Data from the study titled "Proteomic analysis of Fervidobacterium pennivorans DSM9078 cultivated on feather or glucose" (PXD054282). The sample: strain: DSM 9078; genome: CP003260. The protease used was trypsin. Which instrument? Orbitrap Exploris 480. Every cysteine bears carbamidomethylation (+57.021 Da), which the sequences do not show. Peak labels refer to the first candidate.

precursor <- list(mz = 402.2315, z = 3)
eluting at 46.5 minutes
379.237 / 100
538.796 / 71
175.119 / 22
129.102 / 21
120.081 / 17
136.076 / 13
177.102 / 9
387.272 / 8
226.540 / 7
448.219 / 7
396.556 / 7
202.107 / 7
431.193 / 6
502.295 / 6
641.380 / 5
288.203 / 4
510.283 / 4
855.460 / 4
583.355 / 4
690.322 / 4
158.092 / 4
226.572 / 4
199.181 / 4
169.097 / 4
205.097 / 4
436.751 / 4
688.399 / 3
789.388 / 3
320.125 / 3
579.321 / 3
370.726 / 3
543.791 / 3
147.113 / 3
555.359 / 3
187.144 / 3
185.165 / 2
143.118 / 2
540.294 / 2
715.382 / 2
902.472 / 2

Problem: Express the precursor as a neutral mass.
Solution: 1203.673 Da; that is (m/z − 1.00728) times 3.

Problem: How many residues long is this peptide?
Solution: 10 amino acid residues.

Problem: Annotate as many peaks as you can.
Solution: y(1) +R 175.119 | y(2) +I 288.203 | y(3) +V 387.272 | y(4) +D 502.295 | y(6) 2+ +VR 379.237 | y(7) 2+ +D 436.751 | y(8) 2+ +F 510.283 | y(9) 2+ +G 538.796 | b(4) 448.219 | y(1)-NH3 158.092 | y(6)-NH3 2+ 370.726 | y(7)-NH3 855.460 | b(2)-NH3 169.097 | b(4)-NH3 431.193 | p-NH3 3+ 396.556 | internal-GF-CO 177.102 | internal-GF 205.097 | internal-GFD 320.125 | immonium F 120.081

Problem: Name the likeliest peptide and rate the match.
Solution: KGFDVRDVIR
Confidence: 0.99

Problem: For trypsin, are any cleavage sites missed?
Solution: 2 missed, following K1 and R6.

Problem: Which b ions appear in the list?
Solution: b4.

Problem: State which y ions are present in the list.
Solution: y1, y2, y3, y4, y6, y7, y8 and y9.

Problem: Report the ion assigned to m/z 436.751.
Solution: Ion: y(7) 2+. m/z: 436.751. Corresponds to the last 7 residues (DVRDVIR), charge 2+.